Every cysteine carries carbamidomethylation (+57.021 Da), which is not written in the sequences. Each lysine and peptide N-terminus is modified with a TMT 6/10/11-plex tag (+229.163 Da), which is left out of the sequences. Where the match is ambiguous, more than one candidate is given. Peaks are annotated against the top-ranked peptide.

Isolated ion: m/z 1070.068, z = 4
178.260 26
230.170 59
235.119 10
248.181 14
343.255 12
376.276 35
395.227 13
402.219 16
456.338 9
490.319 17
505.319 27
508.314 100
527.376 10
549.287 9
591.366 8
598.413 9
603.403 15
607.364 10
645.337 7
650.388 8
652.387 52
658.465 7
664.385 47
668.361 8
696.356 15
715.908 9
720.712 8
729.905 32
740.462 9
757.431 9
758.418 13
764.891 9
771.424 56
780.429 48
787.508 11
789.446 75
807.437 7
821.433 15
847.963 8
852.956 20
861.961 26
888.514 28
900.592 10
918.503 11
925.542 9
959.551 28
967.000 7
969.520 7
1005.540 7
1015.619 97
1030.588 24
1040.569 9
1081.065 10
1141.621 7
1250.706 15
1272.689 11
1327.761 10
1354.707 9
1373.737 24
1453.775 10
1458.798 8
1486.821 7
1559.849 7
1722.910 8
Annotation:
230.17 cleaved tag
376.28 y1
402.22 b2
490.32 y2
549.29 b3
603.40 y3
668.36 a4
696.36 b4
720.71 b18^3+
740.46 y4
764.89 b11^2+
821.43 b12^2+
925.54 y6
967.00 b15^2+
1040.57 y7
1250.71 y9
Proposed peptide: GDFFPPERPQQLPHGLGGIGMGLGPGGQPIDANHLNK, probable
Backbone bonds with an ion: 14 of 36 | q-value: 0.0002 | Precursor neutral mass: 4276.243 Da | Order not shown by the fragments: G1-D2, P5-Q11, P13-G15, L16-G18, I19-Q28, P29-I30, A32-N33
Likely also present: AKELDPTNMTYITNQAAVHFEK, charge 3, m/z 1070.25; its peaks: y2 505.32, y3 652.39, b2 658.47, b3 787.51, y4 789.45, y5 888.51, b4 900.59, y6 959.55, b5 1015.62, y7 1030.59, y9 1272.69, b8 1327.76, y10 1373.74, b9 1458.80, y11 1486.82, b10 1559.85, b11 1722.91

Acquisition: Sample species: Cricetulus griseus. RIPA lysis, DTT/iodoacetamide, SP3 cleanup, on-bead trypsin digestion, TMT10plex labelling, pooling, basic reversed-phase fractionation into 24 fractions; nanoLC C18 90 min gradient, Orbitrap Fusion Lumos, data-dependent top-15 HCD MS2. Conditions of this sample: tmt channels: CHO-K1-IgG cells, CHL-YN-IgG cells, lung tissue (triplicates); fraction: 12. Enzyme used for proteolysis: trypsin. Acquisition details: instrument Orbitrap Fusion Lumos, fragmentation HCD.